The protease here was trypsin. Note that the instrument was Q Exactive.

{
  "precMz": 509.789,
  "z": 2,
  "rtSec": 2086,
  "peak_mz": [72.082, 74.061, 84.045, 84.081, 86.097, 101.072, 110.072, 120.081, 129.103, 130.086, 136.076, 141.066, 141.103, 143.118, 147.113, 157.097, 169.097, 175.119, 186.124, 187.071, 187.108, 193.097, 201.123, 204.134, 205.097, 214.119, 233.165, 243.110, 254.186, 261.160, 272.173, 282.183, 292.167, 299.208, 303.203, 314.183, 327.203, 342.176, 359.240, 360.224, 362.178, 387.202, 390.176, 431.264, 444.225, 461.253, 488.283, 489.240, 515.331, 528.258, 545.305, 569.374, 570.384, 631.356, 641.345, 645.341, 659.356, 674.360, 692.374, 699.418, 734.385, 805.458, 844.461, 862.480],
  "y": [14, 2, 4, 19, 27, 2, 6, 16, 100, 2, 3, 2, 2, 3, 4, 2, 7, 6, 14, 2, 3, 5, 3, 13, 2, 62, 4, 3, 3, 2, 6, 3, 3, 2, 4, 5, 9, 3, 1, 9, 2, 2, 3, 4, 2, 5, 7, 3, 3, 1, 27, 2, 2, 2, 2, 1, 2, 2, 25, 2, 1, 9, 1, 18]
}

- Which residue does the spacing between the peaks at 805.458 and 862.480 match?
  A residue mass of 57.021, that of glycine (G), matches the observed gap of 57.022.

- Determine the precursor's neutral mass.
  Neutral mass: 1017.563 Da; formula: (m/z − 1.00728) × 2.

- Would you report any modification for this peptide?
  Yes. Modification list: carbamidomethylation on the N-terminus.

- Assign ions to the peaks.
  147.11 -> y1 +K, 204.13 -> y2 +G, 303.20 -> y3 +V, 360.22 -> y4 +G, 431.26 -> y5 +A, 488.28 -> y6 +G, 545.31 -> y7 +G, 692.37 -> y8 +F, 805.46 -> y9 +L, 862.48 -> y10 +G, 157.10 -> b1 +(cam)-V, 214.12 -> b2 +G, 327.20 -> b3 +L, 659.36 -> b7, 130.09 -> y1-NH3, 187.11 -> y2-NH3, 641.35 -> b7-H2O, 129.10 -> a1, 186.12 -> a2, 299.21 -> a3, 631.36 -> a7, 205.10 -> internal-FG, 233.17 -> internal-LF-CO, 243.11 -> internal-GGAG, 261.16 -> internal-LF, 72.08 -> V immonium, 84.08 -> K-NH3 immonium, 86.10 -> L/I immonium, 120.08 -> F immonium

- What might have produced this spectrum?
  (cam)-VGLFGGAGVGK (0.85) or something unlisted (0.15)